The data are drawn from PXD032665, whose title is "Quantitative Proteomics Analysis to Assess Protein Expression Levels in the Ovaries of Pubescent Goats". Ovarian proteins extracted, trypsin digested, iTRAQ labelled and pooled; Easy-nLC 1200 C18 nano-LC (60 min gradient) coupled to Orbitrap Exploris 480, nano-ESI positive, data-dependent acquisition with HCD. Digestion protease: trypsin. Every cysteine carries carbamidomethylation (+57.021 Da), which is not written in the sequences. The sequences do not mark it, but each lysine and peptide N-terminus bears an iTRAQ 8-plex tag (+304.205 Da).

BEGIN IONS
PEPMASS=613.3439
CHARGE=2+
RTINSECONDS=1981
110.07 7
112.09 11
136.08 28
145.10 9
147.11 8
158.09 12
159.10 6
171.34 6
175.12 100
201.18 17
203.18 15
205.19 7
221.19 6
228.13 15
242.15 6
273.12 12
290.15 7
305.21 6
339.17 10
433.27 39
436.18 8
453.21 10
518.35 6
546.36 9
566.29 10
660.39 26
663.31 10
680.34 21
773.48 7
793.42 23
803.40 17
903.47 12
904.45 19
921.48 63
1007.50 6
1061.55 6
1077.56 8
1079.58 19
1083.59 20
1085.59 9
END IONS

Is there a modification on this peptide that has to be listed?
The answer is no.

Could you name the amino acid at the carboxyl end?
R, that is, arginine.

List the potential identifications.
1. QLNLYDR [0.99]

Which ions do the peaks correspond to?
112.09,imm R-NH3
136.08,imm Y
158.09,y1-NH3
175.12,y1
228.13,int. LN
273.12,y2-NH3
290.15,y2
433.27,b1
436.18,y3-NH3
453.21,y3
546.36,b2
566.29,y4
660.39,b3
663.31,y5-NH3
680.34,y5
773.48,b4
793.42,y6

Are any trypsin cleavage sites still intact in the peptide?
None.